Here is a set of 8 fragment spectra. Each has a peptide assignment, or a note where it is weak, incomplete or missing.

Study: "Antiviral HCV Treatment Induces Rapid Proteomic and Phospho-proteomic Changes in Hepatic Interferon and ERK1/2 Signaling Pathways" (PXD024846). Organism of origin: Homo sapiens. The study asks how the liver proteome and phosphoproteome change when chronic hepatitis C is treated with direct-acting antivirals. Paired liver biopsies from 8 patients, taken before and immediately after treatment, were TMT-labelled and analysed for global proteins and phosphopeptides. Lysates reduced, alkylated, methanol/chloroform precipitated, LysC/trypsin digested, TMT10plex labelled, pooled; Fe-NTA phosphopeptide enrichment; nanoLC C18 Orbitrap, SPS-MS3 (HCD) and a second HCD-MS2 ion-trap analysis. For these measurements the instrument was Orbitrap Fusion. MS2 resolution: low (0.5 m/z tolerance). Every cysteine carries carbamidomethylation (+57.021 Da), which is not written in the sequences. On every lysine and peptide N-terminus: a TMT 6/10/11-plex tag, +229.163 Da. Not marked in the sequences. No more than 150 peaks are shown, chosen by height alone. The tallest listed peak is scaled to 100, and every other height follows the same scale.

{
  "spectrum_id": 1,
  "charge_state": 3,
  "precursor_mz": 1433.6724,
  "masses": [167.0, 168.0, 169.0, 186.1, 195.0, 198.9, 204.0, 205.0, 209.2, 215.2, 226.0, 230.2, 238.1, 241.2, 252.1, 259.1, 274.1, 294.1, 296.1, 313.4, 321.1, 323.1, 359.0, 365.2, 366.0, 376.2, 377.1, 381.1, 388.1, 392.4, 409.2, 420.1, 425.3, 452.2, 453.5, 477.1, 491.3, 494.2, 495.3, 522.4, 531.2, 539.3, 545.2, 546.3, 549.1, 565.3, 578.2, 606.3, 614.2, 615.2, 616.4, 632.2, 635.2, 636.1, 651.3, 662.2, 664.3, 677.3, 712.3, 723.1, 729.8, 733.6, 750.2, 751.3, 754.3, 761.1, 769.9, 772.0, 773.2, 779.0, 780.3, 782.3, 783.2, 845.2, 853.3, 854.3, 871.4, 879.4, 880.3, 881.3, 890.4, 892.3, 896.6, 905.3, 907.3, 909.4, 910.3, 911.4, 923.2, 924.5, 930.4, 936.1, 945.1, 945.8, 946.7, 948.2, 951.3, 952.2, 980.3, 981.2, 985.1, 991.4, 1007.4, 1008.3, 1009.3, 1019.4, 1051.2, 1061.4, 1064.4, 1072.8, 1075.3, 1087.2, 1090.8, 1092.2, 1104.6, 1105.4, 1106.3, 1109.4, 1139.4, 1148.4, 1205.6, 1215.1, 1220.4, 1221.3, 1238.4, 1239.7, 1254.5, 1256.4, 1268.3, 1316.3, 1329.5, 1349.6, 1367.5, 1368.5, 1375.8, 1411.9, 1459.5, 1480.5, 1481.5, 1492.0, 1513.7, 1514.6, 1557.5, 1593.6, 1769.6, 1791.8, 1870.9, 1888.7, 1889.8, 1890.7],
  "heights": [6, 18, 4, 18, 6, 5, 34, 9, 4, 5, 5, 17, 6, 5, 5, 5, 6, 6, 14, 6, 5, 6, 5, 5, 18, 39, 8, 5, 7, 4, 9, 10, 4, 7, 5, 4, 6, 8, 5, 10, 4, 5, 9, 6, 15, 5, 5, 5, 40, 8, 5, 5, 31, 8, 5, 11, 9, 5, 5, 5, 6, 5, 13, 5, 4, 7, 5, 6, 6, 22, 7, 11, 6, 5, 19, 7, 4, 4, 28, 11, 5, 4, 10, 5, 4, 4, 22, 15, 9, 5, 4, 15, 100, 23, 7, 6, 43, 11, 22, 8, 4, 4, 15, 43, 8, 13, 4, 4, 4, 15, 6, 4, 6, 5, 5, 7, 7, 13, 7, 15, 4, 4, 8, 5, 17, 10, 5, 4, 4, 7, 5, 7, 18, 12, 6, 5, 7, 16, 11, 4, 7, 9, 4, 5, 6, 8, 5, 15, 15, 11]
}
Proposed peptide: EGES[+79.9663]PAAGPPPQELVEEEPSAPPTLLEEETEDGSDK [99%]
Ion assignments:
ion	m/z
y1	376.2
y3	578.2
y4	635.2
y5	750.2
y6	879.4
y8	1109.4
y9	1238.4
y10	1367.5
y11	1480.5
y12	1593.6
y14	1791.8
y14^2	896.6
y15	1888.7
y15^2	945.1
y18^2	1072.8
b1	359.0
b3	545.2
b4	712.3
b6	880.3
b7	951.3
b8	1008.3
b9	1105.4
y9-18	1220.4
b4-98	614.2
b6-98	782.3
b7-98	853.3
b8-98	910.3
b9-98	1007.4
b12-98	1329.5
a2	388.1
a7	923.2
y7 or a8	980.3
y1 M+1	377.1
b4-98 M+1	615.2
y4 M+1	636.1
y5 M+1	751.3
b6-98 M+1	783.2
b7-98 M+1	854.3
b6 M+1	881.3
b8-98 M+1	911.4
b7 M+1	952.2
b8 M+1	1009.3
y9-18 M+1	1221.3
y10 M+1	1368.5
y11 M+1	1481.5
y15 M+1	1889.8

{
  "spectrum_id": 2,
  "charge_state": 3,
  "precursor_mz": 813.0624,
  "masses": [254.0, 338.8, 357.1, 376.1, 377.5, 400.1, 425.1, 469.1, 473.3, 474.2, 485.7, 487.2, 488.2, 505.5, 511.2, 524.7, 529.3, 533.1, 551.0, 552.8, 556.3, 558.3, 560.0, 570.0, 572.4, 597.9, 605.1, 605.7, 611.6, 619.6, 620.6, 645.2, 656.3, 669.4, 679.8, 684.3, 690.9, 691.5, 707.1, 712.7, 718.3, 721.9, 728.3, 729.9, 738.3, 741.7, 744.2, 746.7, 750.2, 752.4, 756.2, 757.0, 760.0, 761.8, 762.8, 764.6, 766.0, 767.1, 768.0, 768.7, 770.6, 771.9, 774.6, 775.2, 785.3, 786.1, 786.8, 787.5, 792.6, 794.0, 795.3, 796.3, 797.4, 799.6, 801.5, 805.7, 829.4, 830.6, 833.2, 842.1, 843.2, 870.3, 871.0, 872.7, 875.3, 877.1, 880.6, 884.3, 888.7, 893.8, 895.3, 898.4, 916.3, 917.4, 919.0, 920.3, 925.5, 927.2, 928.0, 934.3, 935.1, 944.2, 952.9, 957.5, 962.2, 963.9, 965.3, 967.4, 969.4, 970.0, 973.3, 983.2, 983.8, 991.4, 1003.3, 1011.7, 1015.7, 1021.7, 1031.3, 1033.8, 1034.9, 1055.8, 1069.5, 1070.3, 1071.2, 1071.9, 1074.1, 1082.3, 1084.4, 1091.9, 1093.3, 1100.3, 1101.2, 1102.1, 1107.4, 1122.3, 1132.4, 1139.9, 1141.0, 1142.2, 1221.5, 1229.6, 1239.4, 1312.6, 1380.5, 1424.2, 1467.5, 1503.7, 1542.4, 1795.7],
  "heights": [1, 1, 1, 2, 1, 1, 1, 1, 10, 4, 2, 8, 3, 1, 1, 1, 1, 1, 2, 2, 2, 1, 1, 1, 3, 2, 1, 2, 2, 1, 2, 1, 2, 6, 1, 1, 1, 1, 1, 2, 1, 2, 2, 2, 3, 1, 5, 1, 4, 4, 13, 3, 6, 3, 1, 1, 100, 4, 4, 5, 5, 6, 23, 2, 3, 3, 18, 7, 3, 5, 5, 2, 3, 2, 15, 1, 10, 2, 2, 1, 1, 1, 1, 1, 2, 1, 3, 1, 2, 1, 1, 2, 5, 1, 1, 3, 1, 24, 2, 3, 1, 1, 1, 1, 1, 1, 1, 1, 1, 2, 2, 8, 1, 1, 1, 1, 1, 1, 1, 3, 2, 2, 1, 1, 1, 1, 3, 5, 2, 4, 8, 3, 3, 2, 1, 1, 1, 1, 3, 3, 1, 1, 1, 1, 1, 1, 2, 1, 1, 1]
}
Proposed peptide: STS[+79.9663]GPRPGCQPSSPCVPK [50%]; S[+79.9663]TSGPRPGCQPSSPCVPK [30%]; ST[+79.9663]SGPRPGCQPSSPCVPK [15%]
Same sequence; the site is what is uncertain.
Ion assignments, taking the likeliest candidate:
ion	m/z
y2	473.3
y3	572.4
y5	829.4
y6	916.3
y12^2	771.9
y15^2	927.2
b16^2	983.2
b3-98	487.2
b6-98	797.4
b9-98^2	556.3
b10-98^2	620.6
b12-18^2	752.4
b13-98^2	756.2
b16-98^2	934.3
y2 M+1	474.2
b3-98 M+1	488.2
y5 M+1	830.6
y6 M+1	917.4

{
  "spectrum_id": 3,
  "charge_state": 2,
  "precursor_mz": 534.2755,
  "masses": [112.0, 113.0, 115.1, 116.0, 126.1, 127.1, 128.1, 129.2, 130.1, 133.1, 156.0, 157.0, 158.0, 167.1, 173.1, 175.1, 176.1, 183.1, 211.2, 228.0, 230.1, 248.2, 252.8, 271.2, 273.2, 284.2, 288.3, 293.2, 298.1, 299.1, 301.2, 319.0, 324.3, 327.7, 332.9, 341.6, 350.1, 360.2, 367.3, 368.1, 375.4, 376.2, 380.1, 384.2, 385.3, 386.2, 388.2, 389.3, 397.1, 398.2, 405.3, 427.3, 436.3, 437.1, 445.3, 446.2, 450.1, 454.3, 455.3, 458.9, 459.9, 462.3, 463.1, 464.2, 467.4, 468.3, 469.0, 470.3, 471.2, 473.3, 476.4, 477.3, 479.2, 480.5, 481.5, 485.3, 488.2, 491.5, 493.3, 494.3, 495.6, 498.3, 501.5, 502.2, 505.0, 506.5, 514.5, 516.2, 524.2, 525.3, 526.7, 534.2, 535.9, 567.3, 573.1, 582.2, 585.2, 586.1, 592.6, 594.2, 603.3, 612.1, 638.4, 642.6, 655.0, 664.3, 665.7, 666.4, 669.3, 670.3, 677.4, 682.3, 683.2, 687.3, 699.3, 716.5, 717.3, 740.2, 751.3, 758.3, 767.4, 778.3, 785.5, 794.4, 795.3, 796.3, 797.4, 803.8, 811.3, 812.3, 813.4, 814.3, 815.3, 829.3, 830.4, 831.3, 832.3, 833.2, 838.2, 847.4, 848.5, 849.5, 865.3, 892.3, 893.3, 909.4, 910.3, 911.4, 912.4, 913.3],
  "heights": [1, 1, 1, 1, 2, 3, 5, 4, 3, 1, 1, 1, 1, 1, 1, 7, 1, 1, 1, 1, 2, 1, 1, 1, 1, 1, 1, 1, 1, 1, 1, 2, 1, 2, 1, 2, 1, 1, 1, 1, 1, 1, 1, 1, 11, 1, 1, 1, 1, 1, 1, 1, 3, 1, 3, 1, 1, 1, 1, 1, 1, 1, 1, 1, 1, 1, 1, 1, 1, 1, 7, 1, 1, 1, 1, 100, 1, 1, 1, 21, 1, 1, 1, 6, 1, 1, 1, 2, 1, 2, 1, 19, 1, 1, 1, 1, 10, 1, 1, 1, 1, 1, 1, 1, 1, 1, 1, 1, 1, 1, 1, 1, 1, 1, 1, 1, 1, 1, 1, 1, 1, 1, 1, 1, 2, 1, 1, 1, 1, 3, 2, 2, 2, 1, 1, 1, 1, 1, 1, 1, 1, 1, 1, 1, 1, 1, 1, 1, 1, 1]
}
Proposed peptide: ASS[+79.9663]QPLR [90%]; AS[+79.9663]SQPLR [5%]
Same sequence; the site is what is uncertain.
Ion assignments, taking the likeliest candidate:
ion	m/z
y1	175.1
y3	385.3
b4-98	585.2
b6-98	795.3
precursor-98^2	485.3
y3 M+1	386.2
b4-98 M+1	586.1
b6-98 M+1	796.3

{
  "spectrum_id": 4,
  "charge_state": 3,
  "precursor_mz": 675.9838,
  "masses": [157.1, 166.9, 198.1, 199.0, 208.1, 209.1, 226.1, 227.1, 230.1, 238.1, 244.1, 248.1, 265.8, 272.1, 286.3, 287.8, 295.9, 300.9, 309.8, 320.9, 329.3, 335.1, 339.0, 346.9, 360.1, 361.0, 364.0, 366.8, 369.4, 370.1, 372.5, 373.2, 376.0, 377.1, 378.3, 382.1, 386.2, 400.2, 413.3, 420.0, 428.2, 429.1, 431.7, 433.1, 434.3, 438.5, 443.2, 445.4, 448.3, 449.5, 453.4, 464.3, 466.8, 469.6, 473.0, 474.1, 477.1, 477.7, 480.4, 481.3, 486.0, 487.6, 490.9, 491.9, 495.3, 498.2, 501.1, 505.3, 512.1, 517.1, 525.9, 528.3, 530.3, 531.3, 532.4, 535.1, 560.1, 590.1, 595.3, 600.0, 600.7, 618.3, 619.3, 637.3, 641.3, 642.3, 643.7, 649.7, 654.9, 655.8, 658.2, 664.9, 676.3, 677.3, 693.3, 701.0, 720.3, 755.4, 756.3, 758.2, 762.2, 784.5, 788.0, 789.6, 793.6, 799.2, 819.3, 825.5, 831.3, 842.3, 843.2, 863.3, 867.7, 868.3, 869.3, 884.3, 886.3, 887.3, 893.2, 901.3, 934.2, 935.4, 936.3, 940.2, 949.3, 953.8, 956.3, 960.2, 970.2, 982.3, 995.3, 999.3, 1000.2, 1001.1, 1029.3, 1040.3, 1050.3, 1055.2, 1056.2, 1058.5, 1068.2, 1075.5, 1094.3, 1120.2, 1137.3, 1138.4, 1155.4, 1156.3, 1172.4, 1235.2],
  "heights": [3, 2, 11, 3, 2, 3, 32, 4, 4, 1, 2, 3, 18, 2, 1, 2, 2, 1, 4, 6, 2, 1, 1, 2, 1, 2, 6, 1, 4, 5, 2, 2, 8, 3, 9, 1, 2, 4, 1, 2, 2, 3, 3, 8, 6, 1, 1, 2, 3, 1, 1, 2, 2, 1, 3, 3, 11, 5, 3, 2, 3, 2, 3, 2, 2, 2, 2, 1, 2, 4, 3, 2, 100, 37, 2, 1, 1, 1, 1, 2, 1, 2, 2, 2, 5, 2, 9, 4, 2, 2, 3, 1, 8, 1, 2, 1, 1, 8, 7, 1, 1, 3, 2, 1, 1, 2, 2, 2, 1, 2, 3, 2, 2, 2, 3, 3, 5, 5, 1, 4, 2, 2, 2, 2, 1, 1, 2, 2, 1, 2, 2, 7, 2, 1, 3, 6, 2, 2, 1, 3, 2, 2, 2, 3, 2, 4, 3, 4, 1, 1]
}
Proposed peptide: AM[+15.9949]S[+79.9663]TT[+79.9663]SISSPQPGK [55%]; AM[+15.9949]ST[+79.9663]T[+79.9663]SISSPQPGK [15%]; AM[+15.9949]S[+79.9663]TTS[+79.9663]ISSPQPGK [10%]; something unlisted [20%]
Same sequence; the site is what is uncertain.
Ion assignments, taking the likeliest candidate:
ion	m/z
y1	376.0
y2	433.1
y3	530.3
y3^2	265.8
y5	755.4
y5^2	378.3
y6	842.3
b2	448.3
b3-98	517.1
b4-98	618.3
b5-98	799.2
b6-98	886.3
b7-98	999.3
precursor-98^3	643.7
y1 M+1	377.1
y3 M+1	531.3
b7-98 M+1	1000.2

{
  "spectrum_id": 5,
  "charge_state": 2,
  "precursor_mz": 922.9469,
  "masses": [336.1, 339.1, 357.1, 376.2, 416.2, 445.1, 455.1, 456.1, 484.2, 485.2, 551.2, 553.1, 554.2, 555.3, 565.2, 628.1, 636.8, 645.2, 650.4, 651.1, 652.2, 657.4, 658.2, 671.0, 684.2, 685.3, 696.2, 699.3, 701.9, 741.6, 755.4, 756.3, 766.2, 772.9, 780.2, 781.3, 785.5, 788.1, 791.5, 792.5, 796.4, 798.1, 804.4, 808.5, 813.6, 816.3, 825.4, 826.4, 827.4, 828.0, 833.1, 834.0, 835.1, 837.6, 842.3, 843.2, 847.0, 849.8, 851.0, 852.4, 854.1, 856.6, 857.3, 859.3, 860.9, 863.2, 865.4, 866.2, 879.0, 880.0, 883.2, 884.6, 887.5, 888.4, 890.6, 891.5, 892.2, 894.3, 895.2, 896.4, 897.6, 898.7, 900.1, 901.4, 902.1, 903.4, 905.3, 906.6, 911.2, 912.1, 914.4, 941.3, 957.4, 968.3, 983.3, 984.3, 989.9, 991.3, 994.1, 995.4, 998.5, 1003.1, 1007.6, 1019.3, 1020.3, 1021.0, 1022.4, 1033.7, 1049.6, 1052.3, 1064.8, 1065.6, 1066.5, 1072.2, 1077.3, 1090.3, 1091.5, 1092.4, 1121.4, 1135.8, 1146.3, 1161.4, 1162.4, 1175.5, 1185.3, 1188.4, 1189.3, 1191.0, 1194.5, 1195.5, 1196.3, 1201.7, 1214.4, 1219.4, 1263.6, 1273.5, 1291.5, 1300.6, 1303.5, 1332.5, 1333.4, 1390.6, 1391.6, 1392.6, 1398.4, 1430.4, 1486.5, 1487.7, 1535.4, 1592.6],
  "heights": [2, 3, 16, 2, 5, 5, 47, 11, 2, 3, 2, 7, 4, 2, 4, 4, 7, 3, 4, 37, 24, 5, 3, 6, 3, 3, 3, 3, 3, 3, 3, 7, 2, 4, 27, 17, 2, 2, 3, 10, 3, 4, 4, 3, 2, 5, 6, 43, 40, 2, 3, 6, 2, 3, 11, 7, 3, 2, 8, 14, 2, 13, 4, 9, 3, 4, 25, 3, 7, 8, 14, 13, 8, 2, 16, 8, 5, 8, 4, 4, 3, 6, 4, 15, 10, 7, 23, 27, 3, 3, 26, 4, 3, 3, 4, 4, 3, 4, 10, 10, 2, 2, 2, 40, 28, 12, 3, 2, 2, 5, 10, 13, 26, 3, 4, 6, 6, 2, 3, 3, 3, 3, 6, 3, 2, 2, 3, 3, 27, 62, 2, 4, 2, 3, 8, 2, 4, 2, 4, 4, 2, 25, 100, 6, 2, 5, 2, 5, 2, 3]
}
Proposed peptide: EPVEAAPAAEPVPAS[+79.9663]T [98%]
Ion assignments:
ion	m/z
y4	455.1
y5	554.2
y6	651.1
y7	780.2
y10	1019.3
y11	1090.3
y12	1161.4
y15	1486.5
b4	684.2
b5	755.4
b6	826.4
b9	1065.6
b10	1194.5
b12	1390.6
b13	1487.7
y4-98	357.1
y6-98	553.1
a11	1263.6
b7-18 or y9-17	905.3
y7 M+1	781.3
y10 M+1	1020.3

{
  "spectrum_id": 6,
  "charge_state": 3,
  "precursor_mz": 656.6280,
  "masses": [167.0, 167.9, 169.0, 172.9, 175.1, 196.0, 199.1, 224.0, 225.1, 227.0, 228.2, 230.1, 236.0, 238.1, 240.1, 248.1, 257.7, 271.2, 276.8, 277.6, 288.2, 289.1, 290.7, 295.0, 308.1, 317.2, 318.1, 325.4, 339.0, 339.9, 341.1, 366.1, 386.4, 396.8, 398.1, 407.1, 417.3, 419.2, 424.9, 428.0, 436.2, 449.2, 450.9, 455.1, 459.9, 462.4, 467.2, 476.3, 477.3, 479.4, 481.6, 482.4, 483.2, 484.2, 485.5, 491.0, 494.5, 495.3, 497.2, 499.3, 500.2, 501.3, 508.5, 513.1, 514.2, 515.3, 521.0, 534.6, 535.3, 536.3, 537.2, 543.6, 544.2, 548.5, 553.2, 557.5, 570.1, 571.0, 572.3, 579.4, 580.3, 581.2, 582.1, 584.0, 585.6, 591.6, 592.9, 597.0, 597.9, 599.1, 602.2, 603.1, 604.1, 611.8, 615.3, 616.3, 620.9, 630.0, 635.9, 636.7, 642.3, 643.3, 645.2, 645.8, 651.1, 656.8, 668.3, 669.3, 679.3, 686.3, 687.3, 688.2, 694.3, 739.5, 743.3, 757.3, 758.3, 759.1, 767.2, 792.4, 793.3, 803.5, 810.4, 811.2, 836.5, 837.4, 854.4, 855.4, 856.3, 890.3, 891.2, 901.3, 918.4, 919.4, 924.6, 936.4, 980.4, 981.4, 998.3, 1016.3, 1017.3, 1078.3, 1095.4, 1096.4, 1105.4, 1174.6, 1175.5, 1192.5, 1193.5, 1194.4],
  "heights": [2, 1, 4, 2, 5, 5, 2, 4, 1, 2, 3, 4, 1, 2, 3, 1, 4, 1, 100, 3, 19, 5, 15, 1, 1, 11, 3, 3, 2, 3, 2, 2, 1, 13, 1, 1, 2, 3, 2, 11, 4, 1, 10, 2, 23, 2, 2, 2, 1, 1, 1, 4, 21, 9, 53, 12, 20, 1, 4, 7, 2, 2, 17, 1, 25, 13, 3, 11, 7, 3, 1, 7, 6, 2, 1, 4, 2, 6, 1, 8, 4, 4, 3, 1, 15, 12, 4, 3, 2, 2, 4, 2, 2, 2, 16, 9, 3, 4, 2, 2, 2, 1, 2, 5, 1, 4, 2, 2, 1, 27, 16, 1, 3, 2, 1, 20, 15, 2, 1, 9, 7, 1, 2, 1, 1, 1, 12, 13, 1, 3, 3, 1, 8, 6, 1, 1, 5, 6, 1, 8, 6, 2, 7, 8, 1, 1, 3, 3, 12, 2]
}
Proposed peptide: SPS[+79.9663]PPDGS[+79.9663]PAATPEIR [95%]
Ion assignments:
ion	m/z
y1	175.1
y2	288.2
y4	514.2
y5	615.3
y6	686.3
y8	854.4
y8^2	428.0
y11	1193.5
y13^2	694.3
b1	317.2
b3	581.2
b6	890.3
y4-17	497.2
y6-17	669.3
y10-98^2	491.0
y11-98	1095.4
y12-98	1192.5
b3-98	483.2
b6-98	792.4
b6-98^2	396.8
b8-98	1016.3
b8-18	1096.4
y7 or b5-18	757.3
y6 M+1	687.3
b8-98 M+1	1017.3
y11 M+1	1194.4

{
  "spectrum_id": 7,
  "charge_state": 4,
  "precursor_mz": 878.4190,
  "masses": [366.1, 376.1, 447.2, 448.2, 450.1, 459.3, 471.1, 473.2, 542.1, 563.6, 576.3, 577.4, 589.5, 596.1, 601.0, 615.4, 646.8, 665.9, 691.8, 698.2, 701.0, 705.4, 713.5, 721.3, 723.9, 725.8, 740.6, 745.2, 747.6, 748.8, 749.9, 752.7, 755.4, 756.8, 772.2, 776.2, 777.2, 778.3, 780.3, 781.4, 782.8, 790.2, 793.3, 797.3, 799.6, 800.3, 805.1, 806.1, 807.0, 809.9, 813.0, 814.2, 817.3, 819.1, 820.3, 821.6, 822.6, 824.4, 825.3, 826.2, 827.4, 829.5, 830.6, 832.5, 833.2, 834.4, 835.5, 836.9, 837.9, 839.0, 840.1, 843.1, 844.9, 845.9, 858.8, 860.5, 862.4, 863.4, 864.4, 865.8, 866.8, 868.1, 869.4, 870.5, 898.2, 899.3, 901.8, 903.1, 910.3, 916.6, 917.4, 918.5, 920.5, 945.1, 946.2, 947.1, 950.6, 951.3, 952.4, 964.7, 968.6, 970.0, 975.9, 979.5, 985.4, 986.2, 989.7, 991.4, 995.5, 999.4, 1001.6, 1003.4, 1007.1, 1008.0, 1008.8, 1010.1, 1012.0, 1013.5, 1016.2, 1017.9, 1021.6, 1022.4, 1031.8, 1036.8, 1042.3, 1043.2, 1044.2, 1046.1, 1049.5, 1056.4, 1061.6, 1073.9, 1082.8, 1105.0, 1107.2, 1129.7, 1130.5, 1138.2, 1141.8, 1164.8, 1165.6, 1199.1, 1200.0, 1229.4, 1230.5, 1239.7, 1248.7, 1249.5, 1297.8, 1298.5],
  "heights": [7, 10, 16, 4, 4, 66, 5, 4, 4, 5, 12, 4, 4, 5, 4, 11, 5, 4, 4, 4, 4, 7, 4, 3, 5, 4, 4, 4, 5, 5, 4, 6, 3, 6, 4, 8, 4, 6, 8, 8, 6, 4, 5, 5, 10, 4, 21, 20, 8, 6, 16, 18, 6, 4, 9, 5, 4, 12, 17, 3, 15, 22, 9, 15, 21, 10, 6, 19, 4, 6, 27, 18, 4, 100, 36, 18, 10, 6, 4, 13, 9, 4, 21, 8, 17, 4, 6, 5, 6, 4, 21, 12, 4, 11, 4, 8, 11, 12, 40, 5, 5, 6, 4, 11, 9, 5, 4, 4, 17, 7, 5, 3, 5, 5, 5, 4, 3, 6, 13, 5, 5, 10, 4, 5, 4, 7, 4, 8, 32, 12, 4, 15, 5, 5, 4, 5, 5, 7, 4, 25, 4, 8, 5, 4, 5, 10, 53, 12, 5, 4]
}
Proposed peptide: QEEESLGQVTDQVEVNAQNS[+79.9663]VPDEEAK [90%]; QEEESLGQVT[+79.9663]DQVEVNAQNSVPDEEAK [5%]
Same sequence; the site is what is uncertain.
Ion assignments, taking the likeliest candidate:
ion	m/z
y1	376.1
y2	447.2
y3	576.3
y4	705.4
y5	820.3
y6	917.4
b5	832.5
b8	1130.5
b13^2	836.9
b15^2	951.3
b19^2	1164.8
b7-17	985.4
b20-98^2	1199.1
a2	459.3
y2 M+1	448.2
y3 M+1	577.4
y6 M+1	918.5
b7-17 M+1	986.2

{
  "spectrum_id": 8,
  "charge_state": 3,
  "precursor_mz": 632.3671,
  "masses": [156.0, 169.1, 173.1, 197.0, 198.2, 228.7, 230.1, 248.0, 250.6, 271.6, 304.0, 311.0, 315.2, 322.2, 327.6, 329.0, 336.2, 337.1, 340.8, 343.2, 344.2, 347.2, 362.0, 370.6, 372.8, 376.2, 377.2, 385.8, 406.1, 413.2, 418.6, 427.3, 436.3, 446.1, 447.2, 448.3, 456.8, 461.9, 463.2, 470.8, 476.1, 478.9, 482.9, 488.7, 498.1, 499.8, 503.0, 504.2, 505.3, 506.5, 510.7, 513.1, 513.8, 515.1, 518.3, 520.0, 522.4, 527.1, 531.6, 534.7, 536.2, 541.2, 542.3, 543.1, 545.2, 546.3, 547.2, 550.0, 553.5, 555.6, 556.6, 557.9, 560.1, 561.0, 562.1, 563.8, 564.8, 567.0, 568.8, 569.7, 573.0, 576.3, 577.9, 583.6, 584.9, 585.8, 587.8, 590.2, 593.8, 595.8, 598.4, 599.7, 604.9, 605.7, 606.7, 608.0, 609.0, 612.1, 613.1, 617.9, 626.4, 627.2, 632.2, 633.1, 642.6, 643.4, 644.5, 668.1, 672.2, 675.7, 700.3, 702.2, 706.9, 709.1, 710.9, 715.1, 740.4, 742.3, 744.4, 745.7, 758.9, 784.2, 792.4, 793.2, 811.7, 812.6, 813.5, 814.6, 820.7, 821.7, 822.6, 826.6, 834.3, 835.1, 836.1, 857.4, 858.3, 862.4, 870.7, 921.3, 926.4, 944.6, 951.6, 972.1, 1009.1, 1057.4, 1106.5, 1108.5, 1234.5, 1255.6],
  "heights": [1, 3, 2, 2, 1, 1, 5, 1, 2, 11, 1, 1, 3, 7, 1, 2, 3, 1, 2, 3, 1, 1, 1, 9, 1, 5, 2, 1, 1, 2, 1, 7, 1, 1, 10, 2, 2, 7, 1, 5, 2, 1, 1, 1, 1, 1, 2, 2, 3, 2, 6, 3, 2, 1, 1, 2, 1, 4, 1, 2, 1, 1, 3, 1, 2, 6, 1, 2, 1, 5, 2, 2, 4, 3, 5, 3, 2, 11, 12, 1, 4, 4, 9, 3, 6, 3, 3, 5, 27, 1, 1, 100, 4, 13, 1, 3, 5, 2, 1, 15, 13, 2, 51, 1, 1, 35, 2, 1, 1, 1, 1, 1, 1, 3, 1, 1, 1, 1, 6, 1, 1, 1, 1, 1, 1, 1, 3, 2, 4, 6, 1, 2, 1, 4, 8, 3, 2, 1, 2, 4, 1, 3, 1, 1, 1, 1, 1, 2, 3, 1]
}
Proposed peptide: RRES[+79.9663]ISLTPVAK [99%]
Ion assignments:
ion	m/z
y1	376.2
y2	447.2
y3	546.3
y4	643.4
y5	744.4
y6	857.4
y7	944.6
b2	542.3
b2^2	271.6
b7^2	576.3
y9-98^2	563.8
b4-98^2	370.6
b5-98^2	427.3
b6-98^2	470.8
b8-98^2	577.9
b8-18^2	617.9
precursor-98^3	599.7
y2 M+1	448.3
y3 M+1	547.2
y4 M+1	644.5
y6 M+1	858.3